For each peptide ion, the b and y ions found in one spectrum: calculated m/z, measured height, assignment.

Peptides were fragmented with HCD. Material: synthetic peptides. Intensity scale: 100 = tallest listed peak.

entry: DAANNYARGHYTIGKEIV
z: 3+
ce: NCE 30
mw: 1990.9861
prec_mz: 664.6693
mzs: [118.086, 187.071, 231.170, 258.108, 372.151, 486.194, 488.308, 535.742, 545.329, 617.273, 636.857, 658.413, 667.797, 672.375, 724.339, 752.850, 753.907, 759.461, 810.928, 816.898, 867.950, 881.419, 903.468, 922.524, 933.417, 1070.476]
intensities: [25, 100, 35, 32, 7, 5, 7, 29, 17, 16, 4, 10, 25, 14, 11, 30, 13, 17, 15, 15, 23, 36, 22, 9, 6, 8]
ion: ["y(1)", "b(2)", "y(2)", "b(3)", "b(4)", "b(5)", "y(4)", "b(10)++", "y(5)", "b(11)++", "y(11)++", "y(6)", "b(12)++", "y(12)++", "b(13)++", "b(14)++", "y(13)++", "y(7)", "y(14)++", "b(15)++", "y(15)++", "b(16)++", "y(16)++", "y(8)", "b(9)", "b(10)"]

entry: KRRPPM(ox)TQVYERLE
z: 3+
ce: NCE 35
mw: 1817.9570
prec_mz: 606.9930
mzs: [148.060, 261.145, 417.246, 441.304, 546.288, 555.814, 637.345, 701.867, 709.352, 808.420, 936.479, 1037.526]
intensities: [80, 20, 40, 20, 40, 20, 40, 20, 100, 60, 60, 20]
ion: ["y(1)", "y(2)", "y(3)", "b(3)", "y(4)", "b(9)++", "b(10)++", "b(11)++", "y(5)", "y(6)", "y(7)", "y(8)"]

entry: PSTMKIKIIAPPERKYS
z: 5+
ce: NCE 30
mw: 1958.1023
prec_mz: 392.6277
mzs: [106.050, 185.092, 269.113, 277.158, 286.140, 292.824, 300.518, 390.206, 393.731, 417.180, 434.591, 438.732, 450.273, 474.251, 506.815, 530.793, 542.333, 545.275, 553.309, 587.335, 658.359, 682.352, 779.405, 876.457, 947.495]
intensities: [6, 7, 1, 2, 10, 6, 2, 49, 6, 4, 1, 100, 7, 13, 1, 2, 2, 4, 4, 3, 5, 7, 60, 9, 3]
ion: ["y(1)", "b(2)", "y(2)", "y(4)++", "b(3)", "y(7)+++", "b(8)+++", "y(6)++", "b(7)++", "b(4)", "y(11)+++", "y(7)++", "b(8)++", "y(8)++", "b(9)++", "y(9)++", "b(10)++", "b(5)", "y(4)", "y(10)++", "b(6)", "y(5)", "y(6)", "y(7)", "y(8)"]

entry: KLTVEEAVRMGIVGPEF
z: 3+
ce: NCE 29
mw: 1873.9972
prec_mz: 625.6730
mzs: [166.086, 242.186, 295.129, 343.234, 392.182, 442.302, 449.203, 513.801, 548.271, 571.345, 579.321, 607.832, 664.374, 713.908, 742.419, 771.425, 790.945, 855.466, 870.493, 1026.594, 1214.656, 1327.740]
intensities: [79, 5, 3, 3, 18, 2, 19, 4, 6, 2, 2, 26, 67, 59, 100, 3, 5, 87, 3, 1, 2, 3]
ion: ["y(1)", "b(2)", "y(2)", "b(3)", "y(3)", "b(4)", "y(4)", "b(9)++", "y(5)", "b(5)", "b(10)++", "b(11)++", "b(12)++", "b(13)++", "b(14)++", "b(7)", "b(15)++", "b(16)++", "b(8)", "b(9)", "b(11)", "b(12)"]

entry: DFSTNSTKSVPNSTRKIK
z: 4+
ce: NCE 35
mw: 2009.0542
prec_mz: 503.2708
mzs: [147.113, 260.197, 263.103, 350.135, 366.740, 388.292, 419.926, 423.761, 472.288, 482.619, 520.634, 521.822, 544.393, 554.316, 565.338, 583.327, 629.385, 632.350, 645.441, 679.909, 723.425, 732.473, 780.447, 830.971, 846.516, 943.568, 1042.637, 1129.669]
intensities: [27, 6, 23, 2, 2, 1, 2, 2, 70, 7, 20, 5, 1, 33, 20, 100, 12, 2, 2, 10, 15, 6, 20, 2, 5, 20, 1, 3]
ion: ["y(1)", "y(2)", "b(2)", "b(3)", "y(6)++", "y(3)", "y(11)+++", "y(7)++", "y(8)++", "y(13)+++", "y(14)+++", "y(9)++", "y(4)", "y(15)+++", "y(10)++", "y(16)+++", "y(11)++", "y(17)+++", "y(5)", "y(12)++", "y(13)++", "y(6)", "y(14)++", "y(15)++", "y(7)", "y(8)", "y(9)", "y(10)"]

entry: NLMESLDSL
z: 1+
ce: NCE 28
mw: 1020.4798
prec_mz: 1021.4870
mzs: [219.134, 228.134, 334.161, 359.175, 447.245, 488.217, 534.277, 575.249, 663.320, 688.333, 794.360, 803.360]
intensities: [9, 100, 13, 98, 9, 76, 25, 54, 29, 27, 15, 34]
ion: ["y(2)", "b(2)", "y(3)", "b(3)", "y(4)", "b(4)", "y(5)", "b(5)", "y(6)", "b(6)", "y(7)", "b(7)"]

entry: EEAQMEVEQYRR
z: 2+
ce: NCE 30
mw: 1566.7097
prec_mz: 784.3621
mzs: [175.119, 259.092, 330.130, 331.220, 425.730, 458.188, 494.283, 555.772, 589.229, 619.801, 622.342, 655.320, 718.271, 719.841, 751.385, 817.340, 850.453, 979.496, 1110.536, 1393.605]
intensities: [32, 12, 3, 2, 10, 11, 3, 9, 4, 8, 19, 100, 4, 51, 3, 5, 10, 3, 7, 12]
ion: ["y(1)", "b(2)", "b(3)", "y(2)", "y(6)++", "b(4)", "y(3)", "y(8)++", "b(5)", "y(9)++", "y(4)", "y(10)++", "b(6)", "y(11)++", "y(5)", "b(7)", "y(6)", "y(7)", "y(8)", "b(11)"]

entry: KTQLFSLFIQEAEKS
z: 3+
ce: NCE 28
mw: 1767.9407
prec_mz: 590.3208
mzs: [106.050, 230.150, 234.145, 309.684, 346.167, 353.200, 358.208, 363.187, 402.709, 409.742, 434.225, 471.293, 476.243, 483.276, 532.785, 539.818, 563.267, 603.848, 618.361, 668.369, 691.326, 703.888, 705.393, 804.410, 818.477, 951.478, 965.545, 1064.562, 1078.630, 1151.594, 1206.688, 1535.810]
intensities: [12, 1, 33, 1, 14, 7, 4, 13, 28, 7, 30, 17, 15, 15, 2, 5, 58, 3, 17, 6, 91, 2, 42, 63, 100, 32, 96, 2, 18, 2, 3, 1]
ion: ["y(1)", "b(2)", "y(2)", "b(5)++", "y(6)++", "b(6)++", "b(3)", "y(3)", "y(7)++", "b(7)++", "y(4)", "b(4)", "y(8)++", "b(8)++", "y(9)++", "b(9)++", "y(5)", "b(10)++", "b(5)", "b(11)++", "y(6)", "b(12)++", "b(6)", "y(7)", "b(7)", "y(8)", "b(8)", "y(9)", "b(9)", "y(10)", "b(10)", "b(13)"]

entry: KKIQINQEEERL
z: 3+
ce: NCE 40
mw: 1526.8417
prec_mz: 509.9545
mzs: [129.102, 132.102, 257.197, 288.203, 363.237, 370.281, 417.246, 498.340, 546.288, 611.424, 675.331, 725.467, 803.389, 917.432, 1030.516]
intensities: [48, 7, 15, 34, 5, 13, 67, 22, 100, 15, 81, 7, 41, 29, 3]
ion: ["b(2)++", "y(1)", "b(2)", "y(2)", "b(6)++", "b(3)", "y(3)", "b(4)", "y(4)", "b(5)", "y(5)", "b(6)", "y(6)", "y(7)", "y(8)"]